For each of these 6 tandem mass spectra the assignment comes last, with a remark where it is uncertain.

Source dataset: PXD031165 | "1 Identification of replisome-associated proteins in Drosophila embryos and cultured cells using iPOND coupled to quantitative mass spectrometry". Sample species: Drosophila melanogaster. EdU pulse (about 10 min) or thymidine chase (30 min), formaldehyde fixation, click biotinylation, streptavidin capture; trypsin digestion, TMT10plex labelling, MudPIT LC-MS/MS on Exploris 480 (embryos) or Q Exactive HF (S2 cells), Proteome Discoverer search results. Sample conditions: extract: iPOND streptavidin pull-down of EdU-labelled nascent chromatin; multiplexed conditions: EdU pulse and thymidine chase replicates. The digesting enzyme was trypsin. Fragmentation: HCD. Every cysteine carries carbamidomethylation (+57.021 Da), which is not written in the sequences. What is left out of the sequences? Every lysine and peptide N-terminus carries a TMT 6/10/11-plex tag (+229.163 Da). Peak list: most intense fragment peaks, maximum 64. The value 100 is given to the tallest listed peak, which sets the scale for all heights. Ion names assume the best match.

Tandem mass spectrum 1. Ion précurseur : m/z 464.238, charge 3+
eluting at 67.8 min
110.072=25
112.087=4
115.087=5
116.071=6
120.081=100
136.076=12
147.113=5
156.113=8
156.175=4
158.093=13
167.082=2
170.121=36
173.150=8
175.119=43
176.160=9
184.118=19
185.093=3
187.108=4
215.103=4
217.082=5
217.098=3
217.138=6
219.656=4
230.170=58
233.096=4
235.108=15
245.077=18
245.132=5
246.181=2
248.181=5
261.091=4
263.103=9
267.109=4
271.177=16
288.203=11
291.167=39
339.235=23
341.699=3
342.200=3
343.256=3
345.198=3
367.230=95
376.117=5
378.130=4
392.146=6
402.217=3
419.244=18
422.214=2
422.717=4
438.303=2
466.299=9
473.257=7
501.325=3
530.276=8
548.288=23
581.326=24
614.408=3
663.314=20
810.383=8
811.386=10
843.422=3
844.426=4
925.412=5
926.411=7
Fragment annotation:
120.081 → imm(F)
367.230 → b1
230.170 → intact tag
175.119 → y1
291.167 → b3^2
110.072 → imm(H)
581.326 → b3
548.288 → y4
339.235 → a1
663.314 → y5
184.118 → b1^2
419.244 → y3
245.077 → int DE
271.177 → y2-17
235.108 → int DF-28
158.093 → y1-17
288.203 → y2
466.299 → b2
263.103 → int DF
530.276 → y4-18
810.383 → y6
217.138 → int ML-28
392.146 → int FDE
376.117 → int DEM
925.412 → y7
217.082 → int DE-28
245.132 → int ML
233.096 → int EM-28
112.087 → imm(R-17)
215.103 → int VD
378.130 → int DFD
261.091 → int EM
187.108 → int VD-28
402.217 → y3-17
843.422 → b5
422.214 → b5^2
438.303 → a2
Suggested sequence: HVDFDEMLR
ID confidence: secure
Chemical formula: C58[13C]4H96N15[15N]O18S
Backbone bonds with an ion: 8 of 8

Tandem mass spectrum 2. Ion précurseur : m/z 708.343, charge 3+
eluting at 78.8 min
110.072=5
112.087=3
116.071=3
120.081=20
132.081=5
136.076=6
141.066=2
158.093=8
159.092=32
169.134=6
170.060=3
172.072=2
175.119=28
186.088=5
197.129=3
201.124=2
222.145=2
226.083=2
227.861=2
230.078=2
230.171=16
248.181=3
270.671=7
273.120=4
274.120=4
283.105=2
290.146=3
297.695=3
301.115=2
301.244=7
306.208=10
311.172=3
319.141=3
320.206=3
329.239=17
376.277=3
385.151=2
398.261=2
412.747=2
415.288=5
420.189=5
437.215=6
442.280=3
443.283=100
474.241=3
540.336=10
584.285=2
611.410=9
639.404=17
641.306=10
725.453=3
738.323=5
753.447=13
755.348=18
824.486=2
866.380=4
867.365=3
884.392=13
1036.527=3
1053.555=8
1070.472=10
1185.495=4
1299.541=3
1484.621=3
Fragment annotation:
443.283 → b2
159.092 → imm(W)
175.119 → y1
120.081 → imm(F)
755.348 → y6
329.239 → b1
639.404 → b4
230.171 → intact tag
884.392 → y7
753.447 → b5
1070.472 → y8
641.306 → y5
540.336 → b3
611.410 → a4
158.093 → y1-17
1053.555 → b8
301.244 → a1
437.215 → y3
169.134 → int PV-28
738.323 → y6-17
420.189 → y3-17
186.088 → int NA
415.288 → a2
1185.495 → y9
866.380 → y7-18
273.120 → y2-17
311.172 → int NPV
290.146 → y2
319.141 → int NGF
112.087 → imm(R-17)
1484.621 → y12
867.365 → y7-17
725.453 → a5
1036.527 → b8-17
197.129 → int PV
1299.541 → y10
584.285 → y4
824.486 → b6
230.078 → int ND
301.115 → int AND
172.072 → int NG
Suggested sequence: VNPVNANDWENGFFDR
ID confidence: secure
Chemical formula: C92[13C]4H136N25[15N]O29
Backbone bonds with an ion: 15 of 15

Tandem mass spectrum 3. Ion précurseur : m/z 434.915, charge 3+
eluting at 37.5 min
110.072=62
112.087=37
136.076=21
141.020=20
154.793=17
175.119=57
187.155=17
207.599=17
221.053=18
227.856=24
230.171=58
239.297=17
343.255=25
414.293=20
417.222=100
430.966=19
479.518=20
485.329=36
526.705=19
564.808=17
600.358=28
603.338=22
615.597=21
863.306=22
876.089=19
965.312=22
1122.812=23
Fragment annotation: no ion series assigned
Suggested sequence: no reliable match

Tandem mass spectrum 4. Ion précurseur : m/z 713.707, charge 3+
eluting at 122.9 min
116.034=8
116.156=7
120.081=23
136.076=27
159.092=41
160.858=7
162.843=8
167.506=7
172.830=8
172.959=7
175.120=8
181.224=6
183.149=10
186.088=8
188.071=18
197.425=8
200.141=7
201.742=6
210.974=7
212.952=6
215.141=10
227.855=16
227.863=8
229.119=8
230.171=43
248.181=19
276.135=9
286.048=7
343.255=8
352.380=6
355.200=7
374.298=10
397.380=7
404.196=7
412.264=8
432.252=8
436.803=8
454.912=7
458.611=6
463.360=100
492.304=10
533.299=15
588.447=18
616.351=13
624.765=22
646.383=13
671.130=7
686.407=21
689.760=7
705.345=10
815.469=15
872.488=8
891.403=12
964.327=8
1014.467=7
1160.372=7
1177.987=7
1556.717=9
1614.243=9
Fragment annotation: no ion series assigned
Suggested sequence: no confident match

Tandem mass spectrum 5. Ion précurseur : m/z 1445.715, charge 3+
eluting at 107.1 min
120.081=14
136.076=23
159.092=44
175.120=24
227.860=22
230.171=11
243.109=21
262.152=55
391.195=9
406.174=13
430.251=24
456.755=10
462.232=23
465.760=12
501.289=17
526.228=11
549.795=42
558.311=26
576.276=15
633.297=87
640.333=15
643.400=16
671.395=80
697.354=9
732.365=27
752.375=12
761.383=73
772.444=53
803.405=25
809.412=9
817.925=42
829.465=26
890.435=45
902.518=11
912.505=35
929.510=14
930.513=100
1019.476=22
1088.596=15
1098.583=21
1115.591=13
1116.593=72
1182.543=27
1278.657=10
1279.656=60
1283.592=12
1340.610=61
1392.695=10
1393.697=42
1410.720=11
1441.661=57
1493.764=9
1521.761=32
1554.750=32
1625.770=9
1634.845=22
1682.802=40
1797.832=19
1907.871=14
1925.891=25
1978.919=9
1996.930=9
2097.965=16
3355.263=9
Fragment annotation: no ion series assigned
Suggested sequence: unknown

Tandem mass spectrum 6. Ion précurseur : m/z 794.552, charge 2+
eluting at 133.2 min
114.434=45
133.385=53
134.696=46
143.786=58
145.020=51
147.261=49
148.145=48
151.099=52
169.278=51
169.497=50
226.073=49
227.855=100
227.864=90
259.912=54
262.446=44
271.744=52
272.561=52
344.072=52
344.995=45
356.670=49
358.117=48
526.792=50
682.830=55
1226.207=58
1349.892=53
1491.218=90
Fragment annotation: no ion series assigned
Suggested sequence: no peptide assigned